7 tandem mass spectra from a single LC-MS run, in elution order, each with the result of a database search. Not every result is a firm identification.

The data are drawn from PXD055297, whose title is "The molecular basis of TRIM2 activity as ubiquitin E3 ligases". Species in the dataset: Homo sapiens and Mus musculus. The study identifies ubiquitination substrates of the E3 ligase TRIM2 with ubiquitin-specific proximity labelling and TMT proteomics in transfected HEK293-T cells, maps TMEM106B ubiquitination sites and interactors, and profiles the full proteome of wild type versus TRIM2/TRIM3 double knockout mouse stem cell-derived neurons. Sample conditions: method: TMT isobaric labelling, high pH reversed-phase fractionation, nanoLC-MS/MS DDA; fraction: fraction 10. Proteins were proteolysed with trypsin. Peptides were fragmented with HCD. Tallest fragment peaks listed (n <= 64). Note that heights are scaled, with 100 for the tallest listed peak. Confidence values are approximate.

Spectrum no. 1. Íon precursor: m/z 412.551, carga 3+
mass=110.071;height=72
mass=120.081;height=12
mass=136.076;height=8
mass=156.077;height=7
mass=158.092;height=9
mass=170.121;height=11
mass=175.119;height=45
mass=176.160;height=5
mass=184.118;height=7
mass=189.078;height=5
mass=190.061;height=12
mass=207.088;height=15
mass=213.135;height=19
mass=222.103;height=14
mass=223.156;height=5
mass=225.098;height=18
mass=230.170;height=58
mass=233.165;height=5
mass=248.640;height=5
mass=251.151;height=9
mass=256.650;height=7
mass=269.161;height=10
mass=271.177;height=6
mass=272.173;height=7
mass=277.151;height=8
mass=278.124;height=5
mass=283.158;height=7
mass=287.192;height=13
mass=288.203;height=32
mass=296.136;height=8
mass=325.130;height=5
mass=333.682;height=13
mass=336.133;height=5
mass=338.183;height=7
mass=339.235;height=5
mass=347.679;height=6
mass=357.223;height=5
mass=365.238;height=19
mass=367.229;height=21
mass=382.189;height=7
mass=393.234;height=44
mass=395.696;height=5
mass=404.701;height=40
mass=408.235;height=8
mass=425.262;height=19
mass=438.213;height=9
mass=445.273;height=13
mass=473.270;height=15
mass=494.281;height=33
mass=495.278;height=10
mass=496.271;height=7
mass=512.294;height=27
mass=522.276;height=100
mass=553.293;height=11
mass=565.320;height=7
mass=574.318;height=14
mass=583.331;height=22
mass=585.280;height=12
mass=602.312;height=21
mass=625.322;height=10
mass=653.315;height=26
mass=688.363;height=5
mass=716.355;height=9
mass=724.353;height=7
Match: (tmt)-YEMASHLR
Probability correct: 99%
Fragment matches: imm H at 110.071, imm Y at 136.076, y1-17 at 158.092, y1 at 175.119, int. SH-18 at 207.088, y3^2 at 213.135, int. HL-28 at 223.156, int. SH at 225.098, cleaved tag at 230.170, int. HL at 251.151, y4^2 at 256.650, y2-17 at 271.177, int. ASH-18 at 278.124, y2 at 288.203, int. ASH at 296.136, int. SHL at 338.183, a1 at 365.238, b1 at 393.234, y3-17 at 408.235, y3 at 425.262, a2 at 494.281, y4 at 512.294, b2 at 522.276, y5-18 at 565.320, y5 at 583.331, a3 at 625.322, b3 at 653.315, b4 at 724.353

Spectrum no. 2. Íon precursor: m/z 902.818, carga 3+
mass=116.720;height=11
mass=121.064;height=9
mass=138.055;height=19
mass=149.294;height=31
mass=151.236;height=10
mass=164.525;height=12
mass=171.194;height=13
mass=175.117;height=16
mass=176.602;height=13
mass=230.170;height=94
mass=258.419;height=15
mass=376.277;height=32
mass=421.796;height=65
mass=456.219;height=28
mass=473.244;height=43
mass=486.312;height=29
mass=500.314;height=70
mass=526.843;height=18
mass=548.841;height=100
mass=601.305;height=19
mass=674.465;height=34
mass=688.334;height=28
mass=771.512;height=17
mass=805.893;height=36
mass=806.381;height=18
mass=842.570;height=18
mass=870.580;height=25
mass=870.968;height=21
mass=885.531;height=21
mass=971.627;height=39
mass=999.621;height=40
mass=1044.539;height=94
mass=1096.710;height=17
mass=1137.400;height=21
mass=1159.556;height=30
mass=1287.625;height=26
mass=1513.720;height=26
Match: (tmt)-SK(tmt)PVEPPPEQN(deam)GSIVSQPNSR
Probability correct: 99%
Fragment matches: y1 at 175.117, cleaved tag at 230.170, y4-17 at 456.219, y4 at 473.244, b5^2 at 500.314, b6^2 at 548.841, y5 at 601.305, b2 at 674.465, y6 at 688.334, b3 at 771.512, y15^2 at 805.893, b4 at 870.580, a5 at 971.627, b5 at 999.621, y10 at 1044.539, y11 at 1159.556, y12 at 1287.625, y14 at 1513.720

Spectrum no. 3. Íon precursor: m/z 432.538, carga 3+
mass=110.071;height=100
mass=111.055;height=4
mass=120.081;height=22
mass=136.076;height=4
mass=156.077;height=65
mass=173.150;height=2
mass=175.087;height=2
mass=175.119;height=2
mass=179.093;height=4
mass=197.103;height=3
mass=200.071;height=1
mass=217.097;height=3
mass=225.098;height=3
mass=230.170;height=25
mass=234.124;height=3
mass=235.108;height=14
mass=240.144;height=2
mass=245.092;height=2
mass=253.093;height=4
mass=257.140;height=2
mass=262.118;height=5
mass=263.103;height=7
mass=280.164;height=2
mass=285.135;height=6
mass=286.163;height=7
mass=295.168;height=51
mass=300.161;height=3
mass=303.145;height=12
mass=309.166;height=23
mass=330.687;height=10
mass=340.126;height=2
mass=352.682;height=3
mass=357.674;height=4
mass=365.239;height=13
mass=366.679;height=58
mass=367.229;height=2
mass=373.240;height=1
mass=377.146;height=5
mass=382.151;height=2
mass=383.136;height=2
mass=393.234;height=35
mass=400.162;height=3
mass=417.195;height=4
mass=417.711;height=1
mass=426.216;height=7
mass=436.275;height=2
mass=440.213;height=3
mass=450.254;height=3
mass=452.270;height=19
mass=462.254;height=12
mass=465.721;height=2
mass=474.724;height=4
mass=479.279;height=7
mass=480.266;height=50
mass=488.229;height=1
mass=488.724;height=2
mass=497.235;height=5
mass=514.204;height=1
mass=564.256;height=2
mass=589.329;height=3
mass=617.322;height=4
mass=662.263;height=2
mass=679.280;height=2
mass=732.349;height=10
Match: (tmt)-YSHDFNFH
Probability correct: 99%
Fragment matches: imm H at 110.071, imm F at 120.081, imm Y at 136.076, y1 at 156.077, int. SH-28 at 197.103, int. SH at 225.098, cleaved tag at 230.170, int. FN-28 at 234.124, int. DF-28 at 235.108, int. HD at 253.093, int. FN at 262.118, int. DF at 263.103, y2-18 at 285.135, b3-18^2 at 300.161, y2 at 303.145, b3^2 at 309.166, int. SHD at 340.126, b4-18^2 at 357.674, a1 at 365.239, b4^2 at 366.679, int. DFN at 377.146, b1 at 393.234, y3-17 at 400.162, b5^2 at 440.213, a2 at 452.270, b2-18 at 462.254, b2 at 480.266, b6-18^2 at 488.229, b6-17^2 at 488.724, b6^2 at 497.235, int. HDFN at 514.204, y4 at 564.256, a3 at 589.329, b3 at 617.322, y5-17 at 662.263, y5 at 679.280, b4 at 732.349

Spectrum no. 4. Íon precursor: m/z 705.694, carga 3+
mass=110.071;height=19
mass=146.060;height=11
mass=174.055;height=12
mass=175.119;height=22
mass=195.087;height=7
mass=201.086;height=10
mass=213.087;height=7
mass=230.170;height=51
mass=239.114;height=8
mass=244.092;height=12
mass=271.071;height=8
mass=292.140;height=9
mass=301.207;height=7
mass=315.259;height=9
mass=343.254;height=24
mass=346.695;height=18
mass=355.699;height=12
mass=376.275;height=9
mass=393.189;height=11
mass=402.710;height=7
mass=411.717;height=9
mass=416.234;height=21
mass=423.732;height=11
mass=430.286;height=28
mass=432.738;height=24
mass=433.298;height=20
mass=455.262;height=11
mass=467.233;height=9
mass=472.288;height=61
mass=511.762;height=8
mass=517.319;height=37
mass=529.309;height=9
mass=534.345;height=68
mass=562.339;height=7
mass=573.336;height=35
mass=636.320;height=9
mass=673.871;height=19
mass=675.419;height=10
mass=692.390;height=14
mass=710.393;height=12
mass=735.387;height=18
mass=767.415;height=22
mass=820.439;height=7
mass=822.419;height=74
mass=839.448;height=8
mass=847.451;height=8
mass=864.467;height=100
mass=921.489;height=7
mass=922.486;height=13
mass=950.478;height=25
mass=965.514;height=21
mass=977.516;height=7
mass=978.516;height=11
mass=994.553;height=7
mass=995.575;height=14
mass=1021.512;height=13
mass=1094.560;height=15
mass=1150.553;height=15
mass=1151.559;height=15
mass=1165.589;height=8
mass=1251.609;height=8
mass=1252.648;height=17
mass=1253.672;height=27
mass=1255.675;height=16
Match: (tmt)-LSSW(kyn)DQAETPGHTPSLR
Probability correct: 90%
Fragment matches: imm H at 110.071, y1 at 175.119, int. GH at 195.087, int. AE at 201.086, cleaved tag at 230.170, int. HT at 239.114, int. DQ at 244.092, int. PGH at 292.140, a1 at 315.259, b1 at 343.254, y6-18^2 at 346.695, y6^2 at 355.699, int. TPGH at 393.189, y8-18^2 at 423.732, b2 at 430.286, y8^2 at 432.738, y4-17 at 455.262, y4 at 472.288, b3 at 517.319, y5 at 573.336, y6-18 at 692.390, y6 at 710.393, y7 at 767.415, b5 at 822.419, y8 at 864.467, a6 at 922.486, b6 at 950.478, y9 at 965.514, b7 at 1021.512, y10 at 1094.560, b8 at 1150.553, b8+i at 1151.559, y11 at 1165.589, b9 at 1251.609

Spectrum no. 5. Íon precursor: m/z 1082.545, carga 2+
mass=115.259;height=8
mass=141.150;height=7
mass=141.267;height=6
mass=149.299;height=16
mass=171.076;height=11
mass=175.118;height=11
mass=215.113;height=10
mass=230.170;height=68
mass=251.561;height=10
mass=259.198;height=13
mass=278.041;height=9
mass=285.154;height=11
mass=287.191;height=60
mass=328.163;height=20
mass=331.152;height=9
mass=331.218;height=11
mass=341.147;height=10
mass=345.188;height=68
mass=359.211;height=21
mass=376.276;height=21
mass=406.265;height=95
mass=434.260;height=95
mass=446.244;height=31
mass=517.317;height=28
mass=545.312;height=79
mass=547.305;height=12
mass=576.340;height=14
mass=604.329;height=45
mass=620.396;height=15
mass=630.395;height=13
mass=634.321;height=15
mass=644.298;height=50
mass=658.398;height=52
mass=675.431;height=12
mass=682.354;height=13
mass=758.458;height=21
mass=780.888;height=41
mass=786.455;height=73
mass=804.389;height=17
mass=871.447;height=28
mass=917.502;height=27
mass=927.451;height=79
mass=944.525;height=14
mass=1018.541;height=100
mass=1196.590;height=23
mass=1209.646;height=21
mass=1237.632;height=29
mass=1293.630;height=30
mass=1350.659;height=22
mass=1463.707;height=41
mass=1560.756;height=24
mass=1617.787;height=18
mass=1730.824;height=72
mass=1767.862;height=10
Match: (tmt)-GFP(ox)GPP(ox)GPP(ox)GVP(ox)GLP(ox)GEP(ox)GR
Probability correct: 75%
Fragment matches: int. P(ox)G at 171.076, y1 at 175.118, y2-17 at 215.113, cleaved tag at 230.170, a1 at 259.198, b1 at 287.191, y3-17 at 328.163, y3 at 345.188, a2 at 406.265, b2 at 434.260, b3 at 547.305, b4 at 604.329, y6 at 644.298, y16^2 at 780.888, b7 at 871.447, y9 at 927.451, y12 at 1196.590, a11 at 1209.646, b11 at 1237.632, y13 at 1293.630, y14 at 1350.659, y15 at 1463.707, y16 at 1560.756, y17 at 1617.787, y18 at 1730.824

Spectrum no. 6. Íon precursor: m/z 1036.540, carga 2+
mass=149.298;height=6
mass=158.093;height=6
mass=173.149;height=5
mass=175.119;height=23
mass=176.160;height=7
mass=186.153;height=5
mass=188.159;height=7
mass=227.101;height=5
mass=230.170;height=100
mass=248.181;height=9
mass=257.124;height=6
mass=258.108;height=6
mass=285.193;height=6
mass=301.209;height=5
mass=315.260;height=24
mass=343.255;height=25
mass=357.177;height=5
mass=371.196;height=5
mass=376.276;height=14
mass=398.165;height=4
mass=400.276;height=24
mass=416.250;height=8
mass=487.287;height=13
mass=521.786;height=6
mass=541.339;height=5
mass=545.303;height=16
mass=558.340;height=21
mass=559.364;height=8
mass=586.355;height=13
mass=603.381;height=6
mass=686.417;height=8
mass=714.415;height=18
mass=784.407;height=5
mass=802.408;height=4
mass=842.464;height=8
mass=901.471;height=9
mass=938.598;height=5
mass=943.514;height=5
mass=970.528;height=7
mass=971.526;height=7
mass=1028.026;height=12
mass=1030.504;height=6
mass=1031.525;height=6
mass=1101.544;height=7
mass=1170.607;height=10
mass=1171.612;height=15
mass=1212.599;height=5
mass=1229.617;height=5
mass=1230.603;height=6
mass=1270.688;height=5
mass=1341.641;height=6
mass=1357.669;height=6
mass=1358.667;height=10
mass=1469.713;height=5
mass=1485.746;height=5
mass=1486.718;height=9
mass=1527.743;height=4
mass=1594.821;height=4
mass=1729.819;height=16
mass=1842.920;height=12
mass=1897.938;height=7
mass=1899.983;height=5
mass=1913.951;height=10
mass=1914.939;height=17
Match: (tmt)-LGWQQQAEVQELQER picked at isotope +1
Probability correct: 50%
Other contenders: (tmt)-LGWQQQ(deam)AEVQELQER (confidence 30%); (tmt)-LGWQQ(deam)QAEVQELQER (confidence 5%)
Fragment matches for the first candidate: y1-17 at 158.093, y1 at 175.119, cleaved tag at 230.170, a1 at 315.260, b1 at 343.255, int. EVQ at 357.177, b2 at 400.276, y4 at 545.303, b3 at 586.355, a4 at 686.417, b4 at 714.415, y6 at 802.408, b5 at 842.464, y7 at 901.471, b6 at 970.528, b6+i at 971.526, y8 at 1030.504, y9 at 1101.544, b8 at 1170.607, b8+i at 1171.612, y10-17 at 1212.599, y10 at 1229.617, y11 at 1357.669, y11+i at 1358.667, y12 at 1485.746

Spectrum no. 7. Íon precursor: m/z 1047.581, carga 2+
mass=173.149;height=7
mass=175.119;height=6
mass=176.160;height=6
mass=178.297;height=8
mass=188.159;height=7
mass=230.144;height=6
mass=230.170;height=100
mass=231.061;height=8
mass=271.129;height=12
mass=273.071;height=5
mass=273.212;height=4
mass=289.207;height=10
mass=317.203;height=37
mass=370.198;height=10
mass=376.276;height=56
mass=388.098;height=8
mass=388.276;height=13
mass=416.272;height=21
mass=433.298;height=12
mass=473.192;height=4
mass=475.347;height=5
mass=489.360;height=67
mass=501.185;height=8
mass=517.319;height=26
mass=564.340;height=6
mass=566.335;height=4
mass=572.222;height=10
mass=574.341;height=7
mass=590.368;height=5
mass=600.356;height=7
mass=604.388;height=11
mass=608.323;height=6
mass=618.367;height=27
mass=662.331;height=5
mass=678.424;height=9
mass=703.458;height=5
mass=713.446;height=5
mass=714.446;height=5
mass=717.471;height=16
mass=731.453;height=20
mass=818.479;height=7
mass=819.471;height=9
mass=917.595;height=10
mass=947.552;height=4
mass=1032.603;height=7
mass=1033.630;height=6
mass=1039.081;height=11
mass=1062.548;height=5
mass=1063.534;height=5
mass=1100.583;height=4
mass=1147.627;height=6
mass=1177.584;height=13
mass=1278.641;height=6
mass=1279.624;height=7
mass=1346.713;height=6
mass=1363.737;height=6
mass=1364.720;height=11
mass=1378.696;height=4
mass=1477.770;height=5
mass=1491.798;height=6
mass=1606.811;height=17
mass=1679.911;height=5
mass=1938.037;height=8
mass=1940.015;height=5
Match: (tmt)-SVTTLSEDDTVLDLK(tmt)
Probability correct: 99%
Fragment matches: cleaved tag at 230.170, int. DD at 231.061, a1 at 289.207, b1 at 317.203, y1 at 376.276, a2 at 388.276, b2 at 416.272, y2 at 489.360, b3 at 517.319, a4 at 590.368, b4-18 at 600.356, y3 at 604.388, b4 at 618.367, a5 at 703.458, b5-18 at 713.446, y4 at 717.471, b5 at 731.453, b6 at 818.479, y6 at 917.595, y7 at 1032.603, p-17^2 at 1039.081, b8 at 1062.548, y8 at 1147.627, b9 at 1177.584, b10 at 1278.641